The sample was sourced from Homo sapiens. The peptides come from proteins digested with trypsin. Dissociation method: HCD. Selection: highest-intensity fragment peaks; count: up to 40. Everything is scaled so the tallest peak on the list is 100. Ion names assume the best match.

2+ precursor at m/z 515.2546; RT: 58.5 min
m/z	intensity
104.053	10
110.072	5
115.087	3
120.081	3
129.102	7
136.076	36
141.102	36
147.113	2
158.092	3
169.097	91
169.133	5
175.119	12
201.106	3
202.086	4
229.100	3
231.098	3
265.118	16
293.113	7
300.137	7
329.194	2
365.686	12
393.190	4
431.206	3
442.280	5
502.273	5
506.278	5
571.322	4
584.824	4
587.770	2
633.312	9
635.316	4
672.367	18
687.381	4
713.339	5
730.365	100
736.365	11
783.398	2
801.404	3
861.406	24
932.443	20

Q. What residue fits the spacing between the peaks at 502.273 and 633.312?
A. The distance between the peaks is 131.039, which fits the residue mass of methionine (M), 131.040.

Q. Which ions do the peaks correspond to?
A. y1 +R (175.12), y4 +QQA (502.27), y5 +M (633.31), y6 +P (730.37), y6^2 (365.69), y7 +M (861.41), y7^2 (431.21), y8 +A (932.44), b2 +PA (169.10), b3 +M (300.14), y1-17 (158.09), y6-17 (713.34), a2 (141.10), int(MP-28) (201.11), int(MP) (229.10), imm(M) (104.05)

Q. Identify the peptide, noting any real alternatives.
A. PAMPMQQAR [confident, 99%]